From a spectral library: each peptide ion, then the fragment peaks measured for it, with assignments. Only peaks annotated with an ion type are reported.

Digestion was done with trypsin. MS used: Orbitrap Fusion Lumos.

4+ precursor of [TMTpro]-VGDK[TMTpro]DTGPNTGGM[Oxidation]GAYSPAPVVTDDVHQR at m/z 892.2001
136.075 21 imm. Y
169.133 21 internal-PV-CO
197.128 24 internal-PV
404.285 16 b(1)+
485.241 21 y(8)++
539.301 42 y(4)+
562.333 46 b(5)++
583.300 93 y(10)++
612.859 42 b(6)++
641.369 61 b(7)++
654.328 24 y(5)+
746.915 64 b(9)++
769.359 20 y(6)+
797.440 44 b(10)++
825.950 25 b(11)++
854.463 68 b(12)++
870.403 66 y(7)+
956.488 31 b(14)++
969.479 48 y(8)+
992.010 46 b(15)++
1068.546 30 y(9)+
1073.539 16 b(16)++
1108.553 17 b(17)-NH3++
1117.054 15 b(17)++
1165.596 100 y(10)+
1236.624 16 y(11)+
1333.690 73 y(12)+
1420.716 24 y(13)+
Posterior probability: 0.99

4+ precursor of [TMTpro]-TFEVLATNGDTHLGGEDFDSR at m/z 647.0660
110.071 7 imm. H
175.119 4 y(1)+
239.114 4 internal-TH
262.150 45 y(2)+
352.197 3 internal-THL
377.177 3 y(3)+
406.262 13 b(1)+
524.245 12 y(4)+
553.330 21 b(2)+
566.753 7 y(10)++
617.278 8 y(11)++
639.273 7 y(5)+
654.378 9 a(3)+
682.372 100 b(3)+
703.302 8 y(13)++
753.445 8 a(4)+
760.322 7 y(14)++
781.440 71 b(4)+
802.337 5 y(15)-NH3++
810.844 8 y(15)++
825.336 7 y(7)+
837.857 6 y(16)-NH3++
846.365 9 y(16)++
882.357 54 y(8)+
894.524 7 b(5)+
995.441 27 y(9)+
1132.498 9 y(10)+
1233.546 4 y(11)+
Posterior probability: 0.99

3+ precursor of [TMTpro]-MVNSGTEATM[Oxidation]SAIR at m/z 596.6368
175.119 23 y(1)+
288.203 10 y(2)+
359.241 13 y(3)+
408.262 12 a(1)+
436.255 100 b(1)+
446.271 36 y(4)+
507.328 10 a(2)+
529.310 24 y(5)-CH4SO+
535.324 97 b(2)+
593.306 23 y(5)+
630.356 67 y(6)-CH4SO+
649.367 68 b(3)+
694.354 41 y(6)+
701.392 78 y(7)-CH4SO+
736.401 23 b(4)+
747.383 10 y(7)-H2O+
765.391 42 y(7)+
776.392 11 b(5)-NH3+
793.420 34 b(5)+
830.438 37 y(8)-CH4SO+
876.457 20 b(6)-H2O+
894.433 25 y(8)+
931.484 16 y(9)-CH4SO+
988.506 12 y(10)-CH4SO+
995.480 11 y(9)+
Posterior probability: 0.99

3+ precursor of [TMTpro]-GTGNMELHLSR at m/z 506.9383
110.071 28 imm. H
175.119 13 y(1)+
223.154 9 internal-LH-CO
251.150 18 internal-LH
256.650 27 y(4)++
262.150 23 y(2)+
305.215 7 tag ion
313.192 7 y(5)++
362.236 8 b(1)+
364.234 5 internal-LHL
368.709 6 y(6)-H2O++
375.234 53 y(3)+
380.193 6 internal-ELH
445.273 6 b(2)-H2O+
463.281 12 b(2)+
495.266 8 y(4)-NH3+
512.293 72 y(4)+
520.304 33 b(3)+
606.354 11 a(4)+
625.377 55 y(5)+
634.347 100 b(4)+
736.411 10 y(6)-H2O+
737.394 11 y(6)-NH3+
754.419 36 y(6)+
765.389 24 b(5)+
866.436 7 a(6)+
885.455 9 y(7)+
894.431 29 b(6)+
1007.515 9 b(7)+
1056.523 7 y(9)+
Posterior probability: 0.99